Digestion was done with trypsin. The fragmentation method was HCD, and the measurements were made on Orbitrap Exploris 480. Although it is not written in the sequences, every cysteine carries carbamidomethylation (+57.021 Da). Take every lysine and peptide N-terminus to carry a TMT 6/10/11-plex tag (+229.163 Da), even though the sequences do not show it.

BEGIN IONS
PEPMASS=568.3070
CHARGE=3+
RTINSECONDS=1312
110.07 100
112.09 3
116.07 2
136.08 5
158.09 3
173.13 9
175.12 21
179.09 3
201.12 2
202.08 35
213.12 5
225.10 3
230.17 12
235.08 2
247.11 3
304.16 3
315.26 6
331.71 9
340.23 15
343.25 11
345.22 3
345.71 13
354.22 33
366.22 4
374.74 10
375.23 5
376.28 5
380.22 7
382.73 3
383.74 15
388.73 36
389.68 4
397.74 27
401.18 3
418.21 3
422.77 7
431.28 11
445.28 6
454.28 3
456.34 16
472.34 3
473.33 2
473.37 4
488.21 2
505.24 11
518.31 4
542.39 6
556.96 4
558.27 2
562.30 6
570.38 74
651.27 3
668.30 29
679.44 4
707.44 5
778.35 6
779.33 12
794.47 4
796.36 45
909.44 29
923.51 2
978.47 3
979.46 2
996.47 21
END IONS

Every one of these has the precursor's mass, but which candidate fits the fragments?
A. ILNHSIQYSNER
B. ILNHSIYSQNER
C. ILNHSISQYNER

Best fit: A

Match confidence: high
Peaks accounted for: {"y1": 175.12, "y2": 304.16, "y3": 418.21, "y4": 505.24, "y5": 668.30, "y6": 796.36, "y7": 909.44, "y8": 996.47, "b1": 343.25, "b2": 456.34, "b3": 570.38, "b4": 707.44, "b4²⁺": 354.22, "b5": 794.47, "b5²⁺": 397.74, "b6²⁺": 454.28, "b7²⁺": 518.31, "y1-NH3": 158.09, "y3-NH3": 401.18, "y4-NH3": 488.21, "y5-NH3": 651.27, "y6-H2O": 778.35, "y6-NH3": 779.33, "y6-H2O²⁺": 389.68, "y8-H2O": 978.47, "y9-H2O²⁺": 558.27, "b4-H2O²⁺": 345.22, "b4-NH3²⁺": 345.71, "b5-H2O²⁺": 388.73, "b6-H2O²⁺": 445.28, "a1": 315.26, "a3": 542.39, "a4": 679.44, "parent-H2O³⁺": 562.30, "int(SI-CO)": 173.13, "int(SI)": 201.12, "int(HS)": 225.10, "immonium H": 110.07, "immonium R-NH3": 112.09, "immonium Y": 136.08, "intact tag": 230.17}